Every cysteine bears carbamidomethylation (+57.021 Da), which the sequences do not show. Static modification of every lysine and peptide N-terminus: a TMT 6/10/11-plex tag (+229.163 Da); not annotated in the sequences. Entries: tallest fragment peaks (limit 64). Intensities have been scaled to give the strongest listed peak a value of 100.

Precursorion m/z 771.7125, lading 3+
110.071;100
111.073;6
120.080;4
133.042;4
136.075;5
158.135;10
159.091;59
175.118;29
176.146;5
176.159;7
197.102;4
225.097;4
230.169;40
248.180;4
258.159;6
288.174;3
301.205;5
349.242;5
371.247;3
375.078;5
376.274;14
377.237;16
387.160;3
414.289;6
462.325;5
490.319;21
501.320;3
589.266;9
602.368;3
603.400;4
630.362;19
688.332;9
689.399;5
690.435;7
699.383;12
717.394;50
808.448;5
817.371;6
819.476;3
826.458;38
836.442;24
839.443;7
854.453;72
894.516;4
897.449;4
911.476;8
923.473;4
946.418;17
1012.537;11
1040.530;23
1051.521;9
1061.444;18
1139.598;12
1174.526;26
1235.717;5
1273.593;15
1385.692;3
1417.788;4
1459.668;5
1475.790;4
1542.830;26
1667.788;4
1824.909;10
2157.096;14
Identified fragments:
  110.071 imm. H
  111.073 imm. H 13C
  159.091 imm. W
  175.118 y1
  197.102 internal SH-CO
  225.097 internal SH
  230.169 cleaved tag
  301.205 b1
  387.160 y3-NH3
  414.289 b2
  501.320 b3
  589.266 y5
  602.368 a4
  630.362 b4
  688.332 y6
  689.399 a5
  699.383 b5-H2O
  717.394 b5
  817.371 y7
  826.458 a6
  836.442 b6-H2O
  854.453 b6
  946.418 y8
  1012.537 a7
  1040.530 b7
  1061.444 y9
  1139.598 b8
  1174.526 y10
  1273.593 y11
  1459.668 y12
Proposed peptides:
1) AISESHWVIDEEVGQNDR [0.99]
Theoretical neutral mass: 2312.1236 Da
Cleavages seen: 14 of 17
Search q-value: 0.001
Source protein: M-phase phosphoprotein 6 (NEMVEDRAFT_v1g189707, A7SGT0)
Location: 40-57
Taxon: Nematostella vectensis
Stretches of unproven order: G14-D17

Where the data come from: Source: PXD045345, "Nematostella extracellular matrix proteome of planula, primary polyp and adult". Source organism: Nematostella vectensis. Digestion enzyme: trypsin. The mass spectrometer used for acquisition was Q Exactive.